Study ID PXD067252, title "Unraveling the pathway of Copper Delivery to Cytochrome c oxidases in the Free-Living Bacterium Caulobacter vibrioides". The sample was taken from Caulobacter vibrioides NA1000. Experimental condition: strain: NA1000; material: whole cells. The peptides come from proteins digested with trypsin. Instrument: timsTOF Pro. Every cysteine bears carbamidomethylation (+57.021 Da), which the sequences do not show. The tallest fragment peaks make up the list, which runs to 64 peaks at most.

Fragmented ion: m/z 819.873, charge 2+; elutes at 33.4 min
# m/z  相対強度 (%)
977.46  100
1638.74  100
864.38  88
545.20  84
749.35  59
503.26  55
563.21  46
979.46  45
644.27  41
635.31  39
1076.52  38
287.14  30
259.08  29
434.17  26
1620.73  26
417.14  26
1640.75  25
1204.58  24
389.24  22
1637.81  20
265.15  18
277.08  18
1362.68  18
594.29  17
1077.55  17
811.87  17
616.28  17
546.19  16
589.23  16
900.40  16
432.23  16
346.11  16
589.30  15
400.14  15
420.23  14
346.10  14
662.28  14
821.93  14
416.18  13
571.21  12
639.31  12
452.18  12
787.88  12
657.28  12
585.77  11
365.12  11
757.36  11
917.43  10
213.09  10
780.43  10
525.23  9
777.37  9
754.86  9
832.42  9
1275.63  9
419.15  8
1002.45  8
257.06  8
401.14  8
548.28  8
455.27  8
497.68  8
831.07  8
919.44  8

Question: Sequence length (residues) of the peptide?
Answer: 14 residues in total.

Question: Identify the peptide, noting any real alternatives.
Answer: EM(+15.99)SAQVLDNMDIEK (confident)

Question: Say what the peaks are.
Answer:
| m/z | ion |
|---|---|
| 389.24 | y3 |
| 635.31 | y5 |
| 749.35 | y6 |
| 864.38 | y7 |
| 977.46 | y8 |
| 1076.52 | y9 |
| 1204.58 | y10 |
| 1275.63 | y11 |
| 1362.68 | y12 |
| 277.08 | b2 |
| 563.21 | b5 |
| 662.28 | b6 |
| 594.29 | y10-NH3 2+ |
| 259.08 | b2-H2O |
| 346.11 | b3-H2O |
| 417.14 | b4-H2O |
| 545.20 | b5-H2O |
| 546.19 | b5-NH3 |
| 644.27 | b6-H2O |
| 757.36 | b7-H2O |
| 1638.74 | p |
| 287.14 | internal SAQ |
| 434.17 | internal M(+15.99)SAQ |

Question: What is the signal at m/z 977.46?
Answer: m/z 977.46: y8, the last 8 residues (LDNMDIEK), charge 1+.

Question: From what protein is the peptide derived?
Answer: Elongation factor 4 (lepA, B8H2Z7), residues 40 to 53.

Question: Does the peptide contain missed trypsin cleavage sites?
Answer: No site was missed.

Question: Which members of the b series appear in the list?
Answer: b2, b5 and b6.